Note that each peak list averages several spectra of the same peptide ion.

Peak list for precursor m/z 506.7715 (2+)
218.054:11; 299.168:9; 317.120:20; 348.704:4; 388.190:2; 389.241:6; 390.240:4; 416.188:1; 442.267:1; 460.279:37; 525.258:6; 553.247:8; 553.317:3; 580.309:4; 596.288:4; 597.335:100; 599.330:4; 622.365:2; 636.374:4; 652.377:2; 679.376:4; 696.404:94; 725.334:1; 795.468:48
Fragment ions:
- y3 +TLR, 389.241
- y4 +A, 460.279
- y5 +H, 597.335
- y5++, 299.168
- y6 +V, 696.404
- y6++, 348.704
- y7 +V, 795.468
- b2 +GC(cam), 218.054
- b3 +V, 317.120
- b4 +V, 416.188
- b5 +H, 553.247
- b7 +AT, 725.334
- y4-H2O, 442.267
- y5-NH3, 580.309
- y6-NH3, 679.376
- a4, 388.190
Top candidate: GC(cam)VVHATLR [0.99]
Modified residues: carbamidomethylation on C2; Molecular formula: C42H73N15O12S; Monoisotopic mass: 1011.5284 Da; Cleavages seen: 6 of 8

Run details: Material from Zea mays was analysed. How were the ions fragmented? By CID.